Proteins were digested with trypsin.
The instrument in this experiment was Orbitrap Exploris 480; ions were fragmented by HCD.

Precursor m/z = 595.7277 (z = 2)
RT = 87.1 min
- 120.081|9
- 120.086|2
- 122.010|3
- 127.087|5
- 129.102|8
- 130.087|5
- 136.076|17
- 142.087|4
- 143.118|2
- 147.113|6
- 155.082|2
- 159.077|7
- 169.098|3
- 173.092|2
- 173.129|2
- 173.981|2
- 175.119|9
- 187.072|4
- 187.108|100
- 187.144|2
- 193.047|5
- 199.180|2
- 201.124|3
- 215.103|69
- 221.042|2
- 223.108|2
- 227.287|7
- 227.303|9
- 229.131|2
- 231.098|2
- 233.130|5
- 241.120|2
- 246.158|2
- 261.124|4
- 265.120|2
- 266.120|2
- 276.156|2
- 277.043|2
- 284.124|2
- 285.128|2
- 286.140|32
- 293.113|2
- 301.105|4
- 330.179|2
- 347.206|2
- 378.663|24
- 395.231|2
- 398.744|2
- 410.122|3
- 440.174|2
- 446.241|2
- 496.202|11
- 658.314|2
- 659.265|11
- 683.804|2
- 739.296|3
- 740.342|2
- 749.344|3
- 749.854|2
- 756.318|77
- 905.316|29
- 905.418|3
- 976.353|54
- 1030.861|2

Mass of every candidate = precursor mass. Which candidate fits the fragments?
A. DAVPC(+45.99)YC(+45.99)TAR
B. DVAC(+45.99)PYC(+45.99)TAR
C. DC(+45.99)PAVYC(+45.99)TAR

B
The b and y ions that match come to 8 for A, 11 for B and 5 for C.

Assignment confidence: 99%
Fragment ions: 175.119 y1, 246.158 y2, 347.206 y3, 496.202 y4, 659.265 y5, 756.318 y6, 378.663 y6(2+), 905.316 y7, 976.353 y8, 215.103 b2, 286.140 b3, 229.131 y2-17, 330.179 y3-17, 739.296 y6-17, 187.108 a2, 155.082 internal-TA-18, 173.092 internal-TA, 193.047 internal-AC(+45.99)-28, 221.042 internal-AC(+45.99), 233.130 internal-PY-28, 261.124 internal-PY, 410.122 internal-C(+45.99)PY, 136.076 immonium Y